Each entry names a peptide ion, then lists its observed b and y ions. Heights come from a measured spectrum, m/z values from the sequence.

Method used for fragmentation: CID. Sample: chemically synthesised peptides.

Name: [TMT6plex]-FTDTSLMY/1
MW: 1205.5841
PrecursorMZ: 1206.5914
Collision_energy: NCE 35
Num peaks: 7
377.239 4 b1
478.286 5 b2
593.313 52 b3
694.361 16 b4
781.393 43 b5
894.477 87 b6
1025.517 100 b7

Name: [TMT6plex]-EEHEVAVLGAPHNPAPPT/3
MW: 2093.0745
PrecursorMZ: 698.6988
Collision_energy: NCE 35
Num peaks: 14
217.118 1 y2
314.171 13 y3
427.216 1 b5^2
462.735 3 b6^2
512.269 5 b7^2
568.811 6 b8^2
597.322 5 b9^2
632.840 7 b10^2
806.918 2 b13^2
830.416 4 y8
890.963 100 b15^2
901.453 1 y9
939.489 2 b16^2
958.474 4 y10

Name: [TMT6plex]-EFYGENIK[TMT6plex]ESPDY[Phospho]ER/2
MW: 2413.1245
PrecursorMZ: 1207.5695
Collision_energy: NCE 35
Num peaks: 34
359.213 7 b1
506.281 10 b2
547.191 52 y3
662.218 10 y4
666.805 1 y8^2
669.345 22 b3
720.400 2 b8^2
726.366 12 b4
759.271 34 y5
780.369 2 y10^2
784.922 3 b9^2
828.438 19 b10^2
846.303 77 y6
855.409 34 b5
873.401 4 y12^2
876.964 11 b11^2
934.478 29 b12^2
954.933 6 y13^2
969.452 26 b6
975.346 2 y7
1028.467 41 y14^2
1055.992 4 b13^2
1082.536 35 b7
1120.514 21 b14^2
1332.603 27 y8
1439.793 47 b8
1445.688 11 y9
1559.730 25 y10
1568.836 100 b9
1655.868 23 b10
1745.794 12 y12
1752.921 3 b11
1867.948 74 b12
1908.858 4 y13

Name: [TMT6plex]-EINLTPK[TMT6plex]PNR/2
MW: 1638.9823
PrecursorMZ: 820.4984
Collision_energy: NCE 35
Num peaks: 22
359.213 53 b1
386.215 26 y3
471.290 6 y6^2
472.297 22 b2
527.832 4 y7^2
584.854 6 y8^2
586.340 47 b3
627.895 18 b7^2
641.396 50 y9^2
676.421 1 b8^2
699.424 49 b4
733.443 13 b9^2
743.473 60 y4
800.472 81 b5
840.525 100 y5
897.524 10 b6
941.573 53 y6
1054.657 18 y7
1168.700 43 y8
1254.782 24 b7
1281.784 41 y9
1465.878 15 b9

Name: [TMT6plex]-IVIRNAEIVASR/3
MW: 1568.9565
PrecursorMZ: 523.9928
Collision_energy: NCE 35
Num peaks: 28
175.119 21 y1
262.151 2 y2
273.174 3 y5^2
333.188 10 y3
343.254 15 b1
356.258 38 b4^2
413.279 19 b5^2
430.235 2 y8^2
432.257 35 y4
442.323 30 b2
448.798 10 b6^2
508.286 42 y9^2
513.319 100 b7^2
545.341 50 y5
555.407 31 b3
564.828 9 y10^2
569.861 34 b8^2
614.362 42 y11^2
619.395 75 b9^2
654.914 82 b10^2
674.383 30 y6
698.430 64 b11^2
711.508 3 b4
745.420 19 y7
825.551 1 b5
859.463 20 y8
1025.630 2 b7
1138.715 2 b8

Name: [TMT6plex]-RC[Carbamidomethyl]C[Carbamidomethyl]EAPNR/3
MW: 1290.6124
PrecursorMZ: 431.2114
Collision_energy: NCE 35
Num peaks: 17
175.119 15 y1
193.639 8 b1^2
229.130 2 y4^2
273.655 8 b2^2
289.162 2 y2
353.670 11 b3^2
373.666 4 y6^2
386.271 56 b1
418.191 41 b4^2
453.710 53 b5^2
457.252 31 y4
502.236 11 b6^2
546.302 9 b2
559.258 100 b7^2
586.294 10 y5
746.325 3 y6
906.412 2 b5

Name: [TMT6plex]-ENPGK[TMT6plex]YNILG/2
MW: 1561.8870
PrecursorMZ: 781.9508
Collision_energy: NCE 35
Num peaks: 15
359.213 9 b1
473.256 13 b2
492.798 9 b5^2
545.827 1 y8^2
574.329 12 b6^2
627.330 2 b4
631.351 59 b7^2
687.893 100 b8^2
744.435 77 b9^2
936.572 2 y6
984.588 2 b5
993.593 3 y7
1090.646 20 y8
1147.651 1 b6
1204.689 9 y9

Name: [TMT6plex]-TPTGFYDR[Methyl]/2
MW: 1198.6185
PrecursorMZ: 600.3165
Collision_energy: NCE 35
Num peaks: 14
189.135 27 y1
304.162 3 y2
331.218 40 b1
435.211 1 y7^2
467.225 2 y3
529.318 4 b3
586.340 7 b4
614.293 2 y4
671.315 6 y5
733.408 15 b5
772.362 4 y6
869.415 100 y7
896.472 12 b6
1011.498 85 b7

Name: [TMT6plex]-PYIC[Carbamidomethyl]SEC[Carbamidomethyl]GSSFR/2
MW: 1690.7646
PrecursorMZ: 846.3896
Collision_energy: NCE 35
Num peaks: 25
322.187 3 y2
327.223 2 b1
357.155 1 y6^2
409.219 3 y3
465.193 3 y8^2
490.286 83 b2
496.251 3 y4
545.208 2 y9^2
553.273 14 y5
601.750 4 y10^2
603.370 67 b3
683.282 3 y11^2
713.304 80 y6
763.401 45 b4
850.433 8 b5
929.378 43 y8
979.476 76 b6
1089.409 100 y9
1139.506 28 b7
1196.528 19 b8
1202.493 47 y10
1283.560 22 b9
1365.556 20 y11
1370.592 16 b10
1517.660 17 b11

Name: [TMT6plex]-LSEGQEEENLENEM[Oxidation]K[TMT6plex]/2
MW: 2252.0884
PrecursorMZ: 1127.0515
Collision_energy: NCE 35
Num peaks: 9
559.329 100 b3
766.397 50 y4
873.452 100 b6
1002.494 100 b7
1245.580 50 b9
1358.664 50 b10
1380.651 50 y9
1487.706 100 b11
1730.792 50 b13

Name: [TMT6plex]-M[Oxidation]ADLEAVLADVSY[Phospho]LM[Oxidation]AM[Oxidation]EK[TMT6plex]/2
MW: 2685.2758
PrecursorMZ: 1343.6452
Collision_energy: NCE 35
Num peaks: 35
376.276 4 y1
377.206 2 b1
448.243 3 b2
505.318 7 y2
563.270 32 b3
652.354 12 y3
676.354 14 b4
723.391 16 y4
764.337 3 y10^2
805.396 35 b5
856.398 2 y12^2
870.426 11 y5
876.433 42 b6
941.451 2 y14^2
975.502 95 b7
983.510 21 y6
1005.972 4 y15^2
1062.514 3 y16^2
1088.586 83 b8
1120.027 6 y17^2
1159.623 62 b9
1226.540 28 y7
1274.650 100 b10
1313.572 91 y8
1373.718 39 b11
1412.640 54 y9
1460.750 18 b12
1527.667 49 y10
1598.704 45 y11
1703.780 13 b13
1711.789 54 y12
1810.857 21 y13
1816.864 17 b14
1881.894 21 y14
1963.900 11 b15